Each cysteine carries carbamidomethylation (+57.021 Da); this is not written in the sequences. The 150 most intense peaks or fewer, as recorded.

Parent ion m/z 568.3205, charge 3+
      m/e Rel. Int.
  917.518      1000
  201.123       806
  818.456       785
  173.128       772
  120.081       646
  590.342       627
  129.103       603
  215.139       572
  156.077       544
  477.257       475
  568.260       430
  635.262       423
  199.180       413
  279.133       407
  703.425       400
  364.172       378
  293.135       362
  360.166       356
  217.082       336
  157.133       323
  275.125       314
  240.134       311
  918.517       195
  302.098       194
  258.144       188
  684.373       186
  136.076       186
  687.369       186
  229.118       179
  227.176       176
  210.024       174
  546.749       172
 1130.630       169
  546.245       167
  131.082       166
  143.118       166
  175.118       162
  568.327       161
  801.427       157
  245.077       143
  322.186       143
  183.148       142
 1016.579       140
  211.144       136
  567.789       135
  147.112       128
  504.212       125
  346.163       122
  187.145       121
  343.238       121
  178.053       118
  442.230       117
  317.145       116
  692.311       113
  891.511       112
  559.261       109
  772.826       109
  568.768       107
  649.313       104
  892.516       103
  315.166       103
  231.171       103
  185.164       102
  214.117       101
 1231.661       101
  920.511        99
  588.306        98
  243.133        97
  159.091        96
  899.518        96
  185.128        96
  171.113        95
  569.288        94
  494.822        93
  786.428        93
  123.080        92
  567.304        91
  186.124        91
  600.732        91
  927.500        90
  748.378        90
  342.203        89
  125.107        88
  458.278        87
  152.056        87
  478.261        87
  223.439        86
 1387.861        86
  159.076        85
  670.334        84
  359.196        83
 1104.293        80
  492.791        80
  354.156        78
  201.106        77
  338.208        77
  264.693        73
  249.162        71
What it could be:
1. LSGLTTNVVDIILAHH [0.99]
Modified residues: none
Chemical formula: C76H127N21O23
Calculated monoisotopic mass: 1701.9414 Da
Matched intensity: 42%
Bond coverage: 12 of 15
Source protein: Protein NDRG3 (NDRG3, Q9UGV2)
Precursor neutral mass: 1701.940 Da
Order not shown by the fragments: L1-S2, L4-T6
Fragment ions: y1+ at 156.077 | a2+ at 173.128 | b2+ at 201.123 | b3-H2O+ at 240.134 | b3+ at 258.144 | y2-H2O+ at 275.125 | y2+ at 293.135 | int TNV at 315.166 | int TTN at 317.145 | int LAH at 322.186 | int DII at 342.203 | y3-H2O+ at 346.163 | y3+ at 364.172 | y4+ at 477.257 | y4+ iso1 at 478.261 | y5+ at 590.342 | b7-NH3+ at 670.334 | b7+ at 687.369 | y6+ at 703.425 | b8+ at 786.428 | y7+ at 818.456 | y8-H2O+ at 899.518 | y8+ at 917.518 | y8+ iso1 at 918.517 | y9+ at 1016.579 | y10+ at 1130.630

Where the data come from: Sample: Homo sapiens. The experiment used HCD for fragmentation.